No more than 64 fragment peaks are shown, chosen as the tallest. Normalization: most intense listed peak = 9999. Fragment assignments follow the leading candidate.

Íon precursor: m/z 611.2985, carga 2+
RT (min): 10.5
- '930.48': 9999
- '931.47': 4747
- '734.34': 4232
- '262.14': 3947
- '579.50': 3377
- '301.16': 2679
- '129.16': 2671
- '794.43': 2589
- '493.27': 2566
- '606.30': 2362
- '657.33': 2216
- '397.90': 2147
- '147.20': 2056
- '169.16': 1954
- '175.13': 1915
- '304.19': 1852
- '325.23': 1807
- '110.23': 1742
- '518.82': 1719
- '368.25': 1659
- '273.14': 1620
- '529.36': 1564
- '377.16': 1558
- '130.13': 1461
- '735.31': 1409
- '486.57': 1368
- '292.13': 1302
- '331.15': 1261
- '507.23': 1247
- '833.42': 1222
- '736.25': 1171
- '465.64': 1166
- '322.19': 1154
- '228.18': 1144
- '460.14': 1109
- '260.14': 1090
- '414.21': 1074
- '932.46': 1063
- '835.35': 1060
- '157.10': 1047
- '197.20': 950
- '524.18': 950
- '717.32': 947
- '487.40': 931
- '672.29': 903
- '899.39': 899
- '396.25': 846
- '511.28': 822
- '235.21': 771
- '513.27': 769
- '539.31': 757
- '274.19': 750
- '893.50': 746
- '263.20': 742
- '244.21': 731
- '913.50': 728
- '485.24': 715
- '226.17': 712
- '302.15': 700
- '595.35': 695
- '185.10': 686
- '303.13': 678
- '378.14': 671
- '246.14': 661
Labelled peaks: 175.13 is y_1 +R; 262.14 is y_2 +S; 493.27 is y_5 +SSG; 606.30 is y_6 +I; 734.34 is y_7 +Q; 833.42 is y_8 +V; 930.48 is y_9 +P; 539.31 is y_10(2+) +M(ox); 292.13 is b_3 +SGM(ox); 157.10 is y_1-H2O; 244.21 is y_2-H2O; 301.16 is y_3-H2O; 717.32 is y_7-NH3; 913.50 is y_9-NH3; 460.14 is a_5; 735.31 is y_7+i; 931.47 is y_9+i
Sequence: SGM(ox)PVQISSGSR - 0.99
Mass error: +0.4 ppm | Intensity explained: 41% | Cleavages seen: 8 of 11 | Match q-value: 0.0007 | Order not shown by the fragments: S1-G2, S8-G10

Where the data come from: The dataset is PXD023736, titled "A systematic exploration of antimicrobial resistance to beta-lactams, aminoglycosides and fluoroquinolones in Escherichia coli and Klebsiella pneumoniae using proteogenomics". The sample material stems from Escherichia coli. Sample conditions: material: cell pellet; medium: Mueller-Hinton II broth; time: overnight culture. Proteolysis was carried out with trypsin. Which instrument and fragmentation? Orbitrap Fusion Lumos and HCD. Expect fragment mass errors of up to 0.5 m/z.